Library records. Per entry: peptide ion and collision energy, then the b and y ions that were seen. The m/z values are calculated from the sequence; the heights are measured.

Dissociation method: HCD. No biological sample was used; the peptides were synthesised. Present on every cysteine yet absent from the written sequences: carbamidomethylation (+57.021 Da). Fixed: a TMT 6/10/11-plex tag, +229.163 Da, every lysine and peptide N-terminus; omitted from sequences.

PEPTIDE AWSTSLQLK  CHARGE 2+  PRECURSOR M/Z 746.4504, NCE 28
'301.21','100' = b1
'376.28','89' = y1
'487.29','60' = b2
'489.36','44' = y2
'574.32','33' = b3
'617.42','43' = y3
'675.37','26' = b4
'730.50','20' = y4
'762.40','27' = b5
'817.53','27' = y5
'875.48','24' = b6
'918.58','26' = y6
'1003.54','32' = b7
'1005.61','44' = y7
'1116.63','18' = b8
'1191.69','40' = y8

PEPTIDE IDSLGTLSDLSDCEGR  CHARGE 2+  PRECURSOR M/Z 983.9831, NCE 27
'175.12','14' = y1
'232.14','34' = y2
'343.25','37' = b1
'361.18','5' = y3
'458.28','100' = b2
'521.21','95' = y4
'545.31','34' = b3
'636.24','6' = y5
'658.40','30' = b4
'715.42','20' = b5
'723.27','10' = y6
'816.47','24' = b6
'836.36','96' = y7
'929.55','21' = b7
'951.38','6' = y8
'1016.58','10' = b8
'1038.42','22' = y9
'1131.61','71' = b9
'1151.50','14' = y10
'1244.69','13' = b10
'1252.55','10' = y11
'1309.57','43' = y12
'1331.73','6' = b11
'1422.65','15' = y13
'1446.75','35' = b12
'1509.68','61' = y14
'1624.71','29' = y15
'1735.83','7' = b14
'1792.85','6' = b15

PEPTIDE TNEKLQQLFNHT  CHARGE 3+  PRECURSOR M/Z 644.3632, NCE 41
'120.07','2' = y1
'129.07','2' = y2^2
'257.12','25' = y2
'331.22','6' = b1
'371.17','4' = y3
'445.26','6' = b2
'466.28','39' = b4^2
'522.83','34' = b5^2
'574.30','8' = b3
'586.86','61' = b6^2
'631.32','9' = y5
'650.88','100' = b7^2
'707.43','40' = b8^2
'780.96','9' = b9^2
'837.98','16' = b10^2
'931.56','2' = b4
'1044.65','2' = b5
'1172.70','2' = b6

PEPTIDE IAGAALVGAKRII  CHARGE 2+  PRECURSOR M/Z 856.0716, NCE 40
'343.25','100' = b1
'401.29','8' = y3
'414.29','66' = b2
'443.81','3' = y6^2
'471.31','31' = b3
'542.35','42' = b4
'585.40','9' = y9^2
'613.39','42' = b5
'655.93','9' = b10^2
'684.95','6' = y12^2
'726.47','30' = b6
'733.98','21' = b11^2
'790.52','5' = b12^2
'825.54','17' = b7
'882.56','5' = b8
'886.60','25' = y6
'985.67','15' = y7
'1098.76','10' = y8
'1169.79','15' = y9
'1240.83','7' = y10
'1297.85','34' = y11
'1368.89','53' = y12

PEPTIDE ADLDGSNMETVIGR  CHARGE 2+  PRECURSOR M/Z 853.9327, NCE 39
'175.12','36' = y1
'232.14','16' = y2
'301.21','26' = b1
'345.22','10' = y3
'416.23','100' = b2
'444.29','8' = y4
'529.32','20' = b3
'545.34','29' = y5
'644.35','33' = b4
'674.38','5' = y6
'701.37','6' = b5
'788.40','7' = b6
'805.42','40' = y7
'902.44','55' = b7
'919.47','3' = y8
'1006.50','3' = y9
'1033.48','12' = b8
'1063.52','42' = y10
'1162.52','17' = b9
'1178.55','18' = y11
'1263.57','10' = b10
'1291.63','36' = y12
'1362.64','6' = b11
'1406.66','10' = y13

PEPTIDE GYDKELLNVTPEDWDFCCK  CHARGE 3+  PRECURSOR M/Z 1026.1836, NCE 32
'287.19','2' = b1
'376.28','11' = y1
'450.26','2' = b2
'461.77','2' = b4^2
'526.29','21' = b5^2
'536.31','15' = y2
'565.28','21' = b3
'582.84','26' = b6^2
'639.38','39' = b7^2
'696.40','100' = b8^2
'743.32','26' = y9^2
'745.93','74' = b9^2
'793.84','7' = y10^2
'796.46','84' = b10^2
'843.41','31' = y4
'909.51','5' = b12^2
'922.54','2' = b4
'958.43','20' = y5
'967.02','17' = b13^2
'1051.58','3' = b5
'1060.06','2' = b14^2
'1117.57','6' = b15^2
'1144.51','18' = y6
'1164.67','4' = b6
'1256.63','2' = y16^2
'1259.54','8' = y7
'1277.75','4' = b7
'1388.58','3' = y8
'1391.79','4' = b8
'1485.63','23' = y9
'1490.86','3' = b9
'1586.68','4' = y10
'1591.91','3' = b10

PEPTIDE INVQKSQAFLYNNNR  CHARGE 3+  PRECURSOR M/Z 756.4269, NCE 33
'175.12','49' = y1
'289.16','11' = y2
'343.25','63' = b1
'403.20','12' = y3
'457.30','40' = b2
'517.25','19' = y4
'521.34','51' = b5^2
'556.37','25' = b3
'564.86','32' = b6^2
'628.89','71' = b7^2
'664.41','73' = b8^2
'680.31','29' = y5
'684.42','16' = b4
'737.94','100' = b9^2
'792.43','18' = y11^2
'793.40','28' = y6
'794.48','64' = b10^2
'856.46','20' = y12^2
'876.02','18' = b11^2
'905.99','15' = y13^2
'933.04','16' = b12^2
'940.46','24' = y7
'963.01','51' = y14^2
'990.06','9' = b13^2
'1011.50','25' = y8
'1047.08','30' = b14^2
'1139.56','9' = y9
'1226.59','14' = y10

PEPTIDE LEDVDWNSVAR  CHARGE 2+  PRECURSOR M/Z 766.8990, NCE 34
'175.12','31' = y1
'246.16','5' = y2
'343.25','23' = b1
'345.22','3' = y3
'432.26','6' = y4
'472.30','18' = b2
'546.30','4' = y5
'587.32','76' = b3
'686.39','13' = b4
'732.38','99' = y6
'801.42','100' = b5
'847.41','9' = y7
'946.47','43' = y8
'987.50','10' = b6
'1061.50','11' = y9
'1101.54','7' = b7
'1188.57','11' = b8
'1190.54','18' = y10
'1287.64','4' = b9
'1358.68','11' = b10